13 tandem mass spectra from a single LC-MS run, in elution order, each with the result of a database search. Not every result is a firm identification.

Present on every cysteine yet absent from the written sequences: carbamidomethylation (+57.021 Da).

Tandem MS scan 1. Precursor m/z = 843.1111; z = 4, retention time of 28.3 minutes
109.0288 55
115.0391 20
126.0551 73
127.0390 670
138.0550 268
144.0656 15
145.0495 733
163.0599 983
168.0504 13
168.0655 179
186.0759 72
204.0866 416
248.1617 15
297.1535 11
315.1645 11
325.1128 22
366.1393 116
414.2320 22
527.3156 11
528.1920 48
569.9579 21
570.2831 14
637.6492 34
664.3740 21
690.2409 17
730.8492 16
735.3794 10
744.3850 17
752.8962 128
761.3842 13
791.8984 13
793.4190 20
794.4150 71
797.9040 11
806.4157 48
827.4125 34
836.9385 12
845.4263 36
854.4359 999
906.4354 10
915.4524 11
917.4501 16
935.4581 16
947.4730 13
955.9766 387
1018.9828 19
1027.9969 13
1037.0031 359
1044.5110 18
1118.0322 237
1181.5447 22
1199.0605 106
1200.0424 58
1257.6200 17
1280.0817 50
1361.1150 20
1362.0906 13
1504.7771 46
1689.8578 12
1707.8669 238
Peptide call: VSQVLHEGGHN(+1864.63)VTK
Assignment confidence: high
Next best: none
Modifications: an N-glycan of composition HexNAc2Hex9 on N11
Cleavages seen: 7 of 13
Annotated peaks: 248.1617: y(2) | 315.1645: b(3) | 414.2320: b(4) | 527.3156: b(5) | 664.3740: b(6) | 793.4190: b(7) | 1044.5110: b(10) | 1257.6200: b(12) | 297.1535: b(3)-H2O | 138.0550: HexNAc fragment oxonium | 144.0656: HexNAc fragment oxonium | 168.0655: HexNAc-2H2O oxonium | 186.0759: HexNAc-H2O oxonium | 204.0866: HexNAc oxonium | 366.1393: HexHexNAc oxonium | 528.1920: Hex2HexNAc oxonium | 569.9579: Y1^3+ | 637.6492: Y2^3+ | 752.8962: Y0^2+ | 854.4359: Y1^2+ | 955.9766: Y2^2+ | 1037.0031: Y3^2+ | 1118.0322: Y4^2+ | 1199.0605: Y5^2+ | 1504.7771: Y0 | 1707.8669: Y1

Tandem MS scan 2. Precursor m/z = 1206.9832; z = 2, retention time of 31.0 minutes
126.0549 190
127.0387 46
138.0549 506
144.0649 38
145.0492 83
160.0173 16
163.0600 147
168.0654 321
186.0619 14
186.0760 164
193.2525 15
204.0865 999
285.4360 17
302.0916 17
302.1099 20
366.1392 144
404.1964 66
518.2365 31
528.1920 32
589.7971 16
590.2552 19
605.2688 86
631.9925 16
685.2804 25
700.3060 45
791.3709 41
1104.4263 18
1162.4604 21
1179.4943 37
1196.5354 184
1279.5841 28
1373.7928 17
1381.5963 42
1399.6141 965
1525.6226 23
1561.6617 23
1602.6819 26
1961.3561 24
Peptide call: YN(+1216.42)QSVSNPCK
Assignment confidence: high
Next best: none
Modifications: an N-glycan of composition HexNAc2Hex5 on N2
Cleavages seen: 4 of 9
Annotated peaks: 404.1964: y(3) | 518.2365: y(4) | 605.2688: y(5) | 791.3709: y(7) | 138.0549: HexNAc fragment oxonium | 144.0649: HexNAc fragment oxonium | 168.0654: HexNAc-2H2O oxonium | 186.0760: HexNAc-H2O oxonium | 204.0865: HexNAc oxonium | 366.1392: HexHexNAc oxonium | 528.1920: Hex2HexNAc oxonium | 700.3060: Y1^2+ | 1196.5354: Y0 | 1399.6141: Y1 | 1602.6819: Y2

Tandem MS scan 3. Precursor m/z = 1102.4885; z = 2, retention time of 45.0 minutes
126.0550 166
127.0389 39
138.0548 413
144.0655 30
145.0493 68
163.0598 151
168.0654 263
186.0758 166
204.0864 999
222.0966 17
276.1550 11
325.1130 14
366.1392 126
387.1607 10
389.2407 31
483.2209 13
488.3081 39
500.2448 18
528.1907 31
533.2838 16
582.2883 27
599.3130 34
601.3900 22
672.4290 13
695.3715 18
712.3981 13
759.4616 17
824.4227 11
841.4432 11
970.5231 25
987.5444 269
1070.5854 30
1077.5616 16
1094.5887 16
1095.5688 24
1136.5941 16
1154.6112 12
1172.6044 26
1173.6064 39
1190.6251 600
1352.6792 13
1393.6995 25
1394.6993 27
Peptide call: N(+1216.42)NSALVLEK
Assignment confidence: high
Next best: none
Modifications: an N-glycan of composition HexNAc2Hex5 on N1
Cleavages seen: 7 of 8
Annotated peaks: 276.1550: y(2) | 389.2407: y(3) | 488.3081: y(4) | 601.3900: y(5) | 672.4290: y(6) | 759.4616: y(7) | 387.1607: b(4) | 500.2448: b(5) | 599.3130: b(6) | 712.3981: b(7) | 841.4432: b(8) | 483.2209: b(5)-NH3 | 582.2883: b(6)-NH3 | 695.3715: b(7)-NH3 | 824.4227: b(8)-NH3 | 138.0548: HexNAc fragment oxonium | 144.0655: HexNAc fragment oxonium | 168.0654: HexNAc-2H2O oxonium | 186.0758: HexNAc-H2O oxonium | 204.0864: HexNAc oxonium | 366.1392: HexHexNAc oxonium | 528.1907: Hex2HexNAc oxonium | 987.5444: Y0 | 1190.6251: Y1 | 1393.6995: Y2 | 1394.6993: Y2 M+1

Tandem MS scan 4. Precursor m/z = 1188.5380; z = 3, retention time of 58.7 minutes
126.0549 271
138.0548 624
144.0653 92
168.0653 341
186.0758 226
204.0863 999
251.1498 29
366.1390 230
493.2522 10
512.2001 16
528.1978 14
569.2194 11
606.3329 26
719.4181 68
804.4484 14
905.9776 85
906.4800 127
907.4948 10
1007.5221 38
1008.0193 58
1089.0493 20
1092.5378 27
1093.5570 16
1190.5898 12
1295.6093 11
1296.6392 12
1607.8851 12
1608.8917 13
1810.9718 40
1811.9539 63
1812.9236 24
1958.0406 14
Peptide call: LHNQLLPNTTTVEK with an N-glycan of about 1956 Da, composition not settled
Assignment confidence: high
Next best: none
Annotated peaks: 251.1498: b(2) | 493.2522: b(4) | 606.3329: b(5) | 719.4181: b(6) | 138.0548: HexNAc fragment oxonium | 144.0653: HexNAc fragment oxonium | 168.0653: HexNAc-2H2O oxonium | 186.0758: HexNAc-H2O oxonium | 204.0863: HexNAc oxonium | 366.1390: HexHexNAc oxonium | 512.2001: HexHexNAcFuc oxonium | 528.1978: Hex2HexNAc oxonium | 804.4484: Y0^2+ | 905.9776: Y1^2+ | 1007.5221: Y2^2+ | 1607.8851: Y0 | 1810.9718: Y1 | 906.4800: Y1^2+ M+1 | 1008.0193: Y2^2+ M+1 | 1608.8917: Y0 M+1

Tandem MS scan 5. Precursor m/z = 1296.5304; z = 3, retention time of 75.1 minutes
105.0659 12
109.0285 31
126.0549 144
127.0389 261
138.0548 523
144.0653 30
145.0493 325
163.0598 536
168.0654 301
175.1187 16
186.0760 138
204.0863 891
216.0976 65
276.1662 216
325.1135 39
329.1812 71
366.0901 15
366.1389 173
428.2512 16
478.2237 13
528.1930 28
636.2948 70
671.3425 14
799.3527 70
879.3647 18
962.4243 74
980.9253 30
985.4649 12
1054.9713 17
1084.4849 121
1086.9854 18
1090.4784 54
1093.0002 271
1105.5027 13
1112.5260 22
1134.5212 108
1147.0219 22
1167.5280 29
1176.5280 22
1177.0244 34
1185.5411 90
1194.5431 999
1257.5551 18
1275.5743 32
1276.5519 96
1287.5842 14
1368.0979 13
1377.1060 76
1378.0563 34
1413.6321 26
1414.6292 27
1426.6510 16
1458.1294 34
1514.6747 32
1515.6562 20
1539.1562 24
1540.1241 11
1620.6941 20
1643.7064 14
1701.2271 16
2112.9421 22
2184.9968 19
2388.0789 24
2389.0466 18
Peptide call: SQLVN(+1702.58)ETHWQYYGTSDTR
Assignment confidence: high
Next best: none
Modifications: an N-glycan of composition HexNAc2Hex8 on N5
Cleavages seen: 14 of 17
Annotated peaks: 175.1187: y(1) | 276.1662: y(2) | 478.2237: y(4) | 636.2948: y(6) | 799.3527: y(7) | 962.4243: y(8) | 1090.4784: y(9) | 1276.5519: y(10) | 1413.6321: y(11) | 1514.6747: y(12) | 1643.7064: y(13) | 879.3647: y(14)^2+ | 985.4649: y(16)^2+ | 216.0976: b(2) | 329.1812: b(3) | 428.2512: b(4) | 671.3425: b(6) | 138.0548: HexNAc fragment oxonium | 144.0653: HexNAc fragment oxonium | 168.0654: HexNAc-2H2O oxonium | 186.0760: HexNAc-H2O oxonium | 204.0863: HexNAc oxonium | 366.1389: HexHexNAc oxonium | 528.1930: Hex2HexNAc oxonium | 1093.0002: Y0^2+ | 1194.5431: Y1^2+ | 1377.1060: Y3^2+ | 1458.1294: Y4^2+ | 1539.1562: Y5^2+ | 2184.9968: Y0 | 2388.0789: Y1 | 1414.6292: y(11) M+1

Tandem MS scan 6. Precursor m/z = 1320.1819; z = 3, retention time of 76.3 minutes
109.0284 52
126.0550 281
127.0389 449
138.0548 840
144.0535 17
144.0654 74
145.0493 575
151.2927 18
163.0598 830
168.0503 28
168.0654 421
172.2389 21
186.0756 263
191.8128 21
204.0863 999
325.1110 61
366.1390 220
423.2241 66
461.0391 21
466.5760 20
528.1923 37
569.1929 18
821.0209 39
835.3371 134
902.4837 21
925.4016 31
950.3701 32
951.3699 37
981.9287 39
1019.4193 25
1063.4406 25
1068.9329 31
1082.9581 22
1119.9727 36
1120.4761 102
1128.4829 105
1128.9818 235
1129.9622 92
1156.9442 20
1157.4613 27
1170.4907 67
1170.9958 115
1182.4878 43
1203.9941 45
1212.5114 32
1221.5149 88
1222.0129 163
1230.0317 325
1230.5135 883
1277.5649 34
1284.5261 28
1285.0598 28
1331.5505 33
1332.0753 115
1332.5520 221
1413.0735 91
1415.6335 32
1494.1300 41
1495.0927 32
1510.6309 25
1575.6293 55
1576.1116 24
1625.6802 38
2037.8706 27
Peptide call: MYN(+1702.58)CTATHTLLDHCDFEK
Assignment confidence: high
Next best: none
Modifications: an N-glycan of composition HexNAc2Hex8 on N3
Cleavages seen: 6 of 17
Annotated peaks: 423.2241: y(3) | 835.3371: y(6) | 950.3701: y(7) | 1063.4406: y(8) | 1277.5649: y(10) | 569.1929: b(4) | 138.0548: HexNAc fragment oxonium | 144.0654: HexNAc fragment oxonium | 168.0654: HexNAc-2H2O oxonium | 186.0756: HexNAc-H2O oxonium | 204.0863: HexNAc oxonium | 366.1390: HexHexNAc oxonium | 528.1923: Hex2HexNAc oxonium | 1128.4829: Y0^2+ | 1230.0317: Y1^2+ | 1331.5505: Y2^2+ | 951.3699: y(7) M+1 | 1128.9818: Y0^2+ M+1

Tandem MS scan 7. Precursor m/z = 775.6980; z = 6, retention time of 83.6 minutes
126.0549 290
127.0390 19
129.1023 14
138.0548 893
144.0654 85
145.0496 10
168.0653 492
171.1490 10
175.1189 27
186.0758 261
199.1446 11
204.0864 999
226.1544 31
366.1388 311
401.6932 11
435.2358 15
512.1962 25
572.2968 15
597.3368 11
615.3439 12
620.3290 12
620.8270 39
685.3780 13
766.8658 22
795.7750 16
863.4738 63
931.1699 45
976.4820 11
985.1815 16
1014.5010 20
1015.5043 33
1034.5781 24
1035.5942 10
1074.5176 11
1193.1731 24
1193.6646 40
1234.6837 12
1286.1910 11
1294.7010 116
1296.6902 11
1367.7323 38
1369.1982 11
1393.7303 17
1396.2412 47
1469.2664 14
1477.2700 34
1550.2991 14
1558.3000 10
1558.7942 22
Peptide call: VVLVNTTHKPFDIHVLHPYR with an N-glycan of about 2264 Da, composition not settled
Assignment confidence: high
Next best: none
Annotated peaks: 175.1189: y(1) | 435.2358: y(3) | 572.2968: y(4) | 685.3780: y(5) | 1034.5781: y(8) | 1296.6902: y(10) | 1393.7303: y(11) | 199.1446: b(2) | 171.1490: a(2) | 138.0548: HexNAc fragment oxonium | 144.0654: HexNAc fragment oxonium | 168.0653: HexNAc-2H2O oxonium | 186.0758: HexNAc-H2O oxonium | 204.0864: HexNAc oxonium | 366.1388: HexHexNAc oxonium | 512.1962: HexHexNAcFuc oxonium | 795.7750: Y0^3+ | 863.4738: Y1^3+ | 931.1699: Y2^3+ | 985.1815: Y3^3+ | 1193.1731: Y0^2+ | 1294.7010: Y1^2+ | 1367.7323: Y1+Fuc^2+ | 1396.2412: Y2^2+ | 1469.2664: Y2+Fuc^2+ | 1477.2700: Y3^2+ | 1558.3000: Y4^2+ | 226.1544: int(KP) | 1193.6646: Y0^2+ M+1 | 1558.7942: Y4^2+ M+1

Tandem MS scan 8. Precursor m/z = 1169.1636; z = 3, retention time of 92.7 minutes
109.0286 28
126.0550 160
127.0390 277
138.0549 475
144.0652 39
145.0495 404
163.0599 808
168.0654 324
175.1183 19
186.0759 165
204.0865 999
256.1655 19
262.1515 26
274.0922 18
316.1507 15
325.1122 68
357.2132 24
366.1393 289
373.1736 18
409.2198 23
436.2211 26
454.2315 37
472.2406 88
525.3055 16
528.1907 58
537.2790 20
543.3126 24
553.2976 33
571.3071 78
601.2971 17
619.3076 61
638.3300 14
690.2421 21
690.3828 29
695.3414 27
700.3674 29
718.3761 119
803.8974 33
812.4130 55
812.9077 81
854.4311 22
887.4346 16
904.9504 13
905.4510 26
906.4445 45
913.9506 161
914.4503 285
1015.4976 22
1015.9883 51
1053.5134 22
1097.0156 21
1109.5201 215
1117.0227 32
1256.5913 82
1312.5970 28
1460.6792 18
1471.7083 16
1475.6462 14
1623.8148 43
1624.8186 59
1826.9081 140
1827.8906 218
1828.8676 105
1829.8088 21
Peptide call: VGVTDVFPNGTQFSR carrying about 1882 Da of N-glycan of unsettled composition
Assignment confidence: high
Next best: none
Annotated peaks: 175.1183: y(1) | 262.1515: y(2) | 409.2198: y(3) | 537.2790: y(4) | 638.3300: y(5) | 695.3414: y(6) | 906.4445: y(8) | 1053.5134: y(9) | 256.1655: b(3) | 357.2132: b(4) | 472.2406: b(5) | 571.3071: b(6) | 718.3761: b(7) | 454.2315: b(5)-H2O | 553.2976: b(6)-H2O | 700.3674: b(7)-H2O | 543.3126: a(6) | 690.3828: a(7) | 138.0549: HexNAc fragment oxonium | 144.0652: HexNAc fragment oxonium | 168.0654: HexNAc-2H2O oxonium | 186.0759: HexNAc-H2O oxonium | 204.0865: HexNAc oxonium | 274.0922: NeuAc-H2O oxonium | 366.1393: HexHexNAc oxonium | 528.1907: Hex2HexNAc oxonium | 812.4130: Y0^2+ | 913.9506: Y1^2+ | 1015.4976: Y2^2+ | 1623.8148: Y0 | 1826.9081: Y1 | 316.1507: int(VTD) | 373.1736: int(GVTD) | 812.9077: Y0^2+ M+1 | 914.4503: Y1^2+ M+1 | 1624.8186: Y0 M+1

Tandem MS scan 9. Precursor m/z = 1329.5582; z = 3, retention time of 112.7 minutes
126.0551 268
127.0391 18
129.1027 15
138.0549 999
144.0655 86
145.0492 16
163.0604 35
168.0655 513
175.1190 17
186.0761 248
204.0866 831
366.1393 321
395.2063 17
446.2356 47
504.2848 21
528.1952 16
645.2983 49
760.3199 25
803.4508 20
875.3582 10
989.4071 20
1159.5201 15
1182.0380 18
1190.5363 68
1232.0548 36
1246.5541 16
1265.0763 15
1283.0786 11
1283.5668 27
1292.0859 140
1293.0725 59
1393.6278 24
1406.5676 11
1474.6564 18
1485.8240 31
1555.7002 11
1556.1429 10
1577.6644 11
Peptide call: FKLDWLGNCSGLNDDSYGYR, glycosylated (about 1607 Da of glycan, composition uncertain)
Assignment confidence: high
Next best: none
Annotated peaks: 175.1190: y(1) | 395.2063: y(3) | 645.2983: y(5) | 760.3199: y(6) | 875.3582: y(7) | 989.4071: y(8) | 1159.5201: y(10) | 1246.5541: y(11) | 1406.5676: y(12) | 504.2848: b(4) | 803.4508: b(6) | 138.0549: HexNAc fragment oxonium | 144.0655: HexNAc fragment oxonium | 168.0655: HexNAc-2H2O oxonium | 186.0761: HexNAc-H2O oxonium | 204.0866: HexNAc oxonium | 366.1393: HexHexNAc oxonium | 528.1952: Hex2HexNAc oxonium | 1190.5363: Y0^2+ | 1292.0859: Y1^2+ | 1393.6278: Y2^2+ | 1474.6564: Y3^2+

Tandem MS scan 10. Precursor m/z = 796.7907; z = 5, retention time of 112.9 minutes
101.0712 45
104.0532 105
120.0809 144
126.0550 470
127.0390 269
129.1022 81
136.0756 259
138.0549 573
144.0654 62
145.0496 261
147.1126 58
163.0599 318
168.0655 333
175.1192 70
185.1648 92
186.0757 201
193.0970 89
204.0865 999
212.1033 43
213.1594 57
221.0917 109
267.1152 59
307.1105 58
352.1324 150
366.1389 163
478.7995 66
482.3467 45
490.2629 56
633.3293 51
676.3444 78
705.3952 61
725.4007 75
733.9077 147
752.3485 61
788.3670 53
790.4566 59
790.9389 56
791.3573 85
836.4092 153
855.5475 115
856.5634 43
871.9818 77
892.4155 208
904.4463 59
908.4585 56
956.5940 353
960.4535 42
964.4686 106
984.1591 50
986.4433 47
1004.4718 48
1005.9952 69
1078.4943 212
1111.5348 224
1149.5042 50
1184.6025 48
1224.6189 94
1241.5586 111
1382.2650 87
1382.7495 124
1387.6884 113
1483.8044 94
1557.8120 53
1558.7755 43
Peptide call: VILRPYLTPNNQGLYIFQGN(+1216.42)STVR
Assignment confidence: high
Next best: none
Modifications: an N-glycan of composition HexNAc2Hex5 on N20
Cleavages seen: 11 of 23
Annotated peaks: 175.1192: y(1) | 633.3293: y(6) | 908.4585: y(8) | 1184.6025: y(10) | 904.4463: y(16)^2+ | 213.1594: b(2) | 482.3467: b(4) | 855.5475: b(7) | 956.5940: b(8) | 478.7995: b(8)^2+ | 705.3952: b(12)^2+ | 733.9077: b(13)^2+ | 790.4566: b(14)^2+ | 871.9818: b(15)^2+ | 725.4007: b(13)-NH3^2+ | 185.1648: a(2) | 138.0549: HexNAc fragment oxonium | 144.0654: HexNAc fragment oxonium | 168.0655: HexNAc-2H2O oxonium | 186.0757: HexNAc-H2O oxonium | 204.0865: HexNAc oxonium | 366.1389: HexHexNAc oxonium | 1382.2650: Y0^2+ | 1483.8044: Y1^2+ | 212.1033: int(PN) | 101.0712: Q immonium | 120.0809: F immonium | 136.0756: Y immonium

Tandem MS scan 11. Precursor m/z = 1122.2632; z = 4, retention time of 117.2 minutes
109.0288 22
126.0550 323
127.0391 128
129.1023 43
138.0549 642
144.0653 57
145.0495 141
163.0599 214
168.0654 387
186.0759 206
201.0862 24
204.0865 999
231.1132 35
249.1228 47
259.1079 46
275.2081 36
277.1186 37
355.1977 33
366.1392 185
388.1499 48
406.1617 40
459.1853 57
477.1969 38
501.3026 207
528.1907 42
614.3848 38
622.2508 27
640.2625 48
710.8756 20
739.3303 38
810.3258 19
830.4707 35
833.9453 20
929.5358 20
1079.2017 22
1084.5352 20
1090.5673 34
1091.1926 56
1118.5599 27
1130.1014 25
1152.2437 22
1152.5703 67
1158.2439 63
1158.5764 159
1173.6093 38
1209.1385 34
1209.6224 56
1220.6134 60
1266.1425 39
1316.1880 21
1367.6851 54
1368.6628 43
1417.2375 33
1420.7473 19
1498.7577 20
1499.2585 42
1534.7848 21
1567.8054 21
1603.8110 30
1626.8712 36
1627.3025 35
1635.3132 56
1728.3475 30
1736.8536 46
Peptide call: EFEAYVN(+1216.42)ASGEHGIVVFSLGSM(+15.99)VSEIPEKK
Assignment confidence: high
Next best: none
Modifications: an N-glycan of composition HexNAc2Hex5 on N7 and oxidation on M22
Cleavages seen: 17 of 29
Annotated peaks: 275.2081: y(2) | 501.3026: y(4) | 614.3848: y(5) | 830.4707: y(7) | 929.5358: y(8) | 1220.6134: y(11) | 1420.7473: y(13) | 710.8756: y(13)^2+ | 1567.8054: y(14) | 833.9453: y(15)^2+ | 1130.1014: y(21)^2+ | 1173.6093: y(22)^2+ | 1209.1385: y(23)^2+ | 1266.1425: y(24)^2+ | 277.1186: b(2) | 406.1617: b(3) | 477.1969: b(4) | 640.2625: b(5) | 739.3303: b(6) | 129.1023: y(1)-H2O | 259.1079: b(2)-H2O | 388.1499: b(3)-H2O | 459.1853: b(4)-H2O | 622.2508: b(5)-H2O | 249.1228: a(2) | 138.0549: HexNAc fragment oxonium | 144.0653: HexNAc fragment oxonium | 168.0654: HexNAc-2H2O oxonium | 186.0759: HexNAc-H2O oxonium | 204.0865: HexNAc oxonium | 366.1392: HexHexNAc oxonium | 528.1907: Hex2HexNAc oxonium | 1158.2439: Y1^3+ | 1635.3132: Y0^2+ | 1736.8536: Y1^2+ | 201.0862: int(EA) | 355.1977: int(PEK) | 1158.5764: Y1^3+ M+1

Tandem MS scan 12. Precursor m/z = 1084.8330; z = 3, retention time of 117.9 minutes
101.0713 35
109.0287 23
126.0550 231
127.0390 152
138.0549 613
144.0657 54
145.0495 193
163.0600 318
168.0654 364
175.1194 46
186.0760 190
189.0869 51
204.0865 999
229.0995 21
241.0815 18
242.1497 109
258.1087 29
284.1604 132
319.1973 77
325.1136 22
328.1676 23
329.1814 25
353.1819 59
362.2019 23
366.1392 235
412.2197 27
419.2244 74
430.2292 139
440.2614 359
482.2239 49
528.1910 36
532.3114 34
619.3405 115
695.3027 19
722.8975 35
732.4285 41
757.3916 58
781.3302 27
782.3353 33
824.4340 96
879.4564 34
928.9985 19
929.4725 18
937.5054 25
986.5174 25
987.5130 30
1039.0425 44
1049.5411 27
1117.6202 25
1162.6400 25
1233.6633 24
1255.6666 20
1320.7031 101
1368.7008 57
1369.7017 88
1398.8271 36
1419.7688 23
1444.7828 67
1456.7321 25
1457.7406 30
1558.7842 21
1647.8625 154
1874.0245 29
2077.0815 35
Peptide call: TSLQPMVSALN(+1378.48)ISLGGTGK
Assignment confidence: high
Next best: none
Modifications: an N-glycan of composition HexNAc2Hex6 on N11
Cleavages seen: 8 of 18
Annotated peaks: 362.2019: y(4) | 419.2244: y(5) | 532.3114: y(6) | 619.3405: y(7) | 732.4285: y(8) | 1117.6202: y(12) | 1444.7828: y(15) | 722.8975: y(15)^2+ | 189.0869: b(2) | 430.2292: b(4) | 757.3916: b(7) | 1255.6666: b(12) | 284.1604: b(3)-H2O | 412.2197: b(4)-H2O | 138.0549: HexNAc fragment oxonium | 144.0657: HexNAc fragment oxonium | 168.0654: HexNAc-2H2O oxonium | 186.0760: HexNAc-H2O oxonium | 204.0865: HexNAc oxonium | 366.1392: HexHexNAc oxonium | 528.1910: Hex2HexNAc oxonium | 937.5054: Y0^2+ | 1039.0425: Y1^2+ | 2077.0815: Y1 | 229.0995: int(PM) | 242.1497: int(LQ) | 328.1676: int(PMV) | 329.1814: int(SLQ) | 101.0713: Q immonium

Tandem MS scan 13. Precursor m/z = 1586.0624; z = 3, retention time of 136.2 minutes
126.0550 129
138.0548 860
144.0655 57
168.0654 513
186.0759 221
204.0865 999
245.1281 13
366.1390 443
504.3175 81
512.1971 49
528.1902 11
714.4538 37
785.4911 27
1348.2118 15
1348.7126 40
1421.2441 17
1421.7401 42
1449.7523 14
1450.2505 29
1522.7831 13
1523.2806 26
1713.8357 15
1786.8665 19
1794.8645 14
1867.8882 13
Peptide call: no confident match

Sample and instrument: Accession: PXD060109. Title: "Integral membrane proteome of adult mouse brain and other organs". This sample is of Mus musculus origin. For digestion, trypsin was used.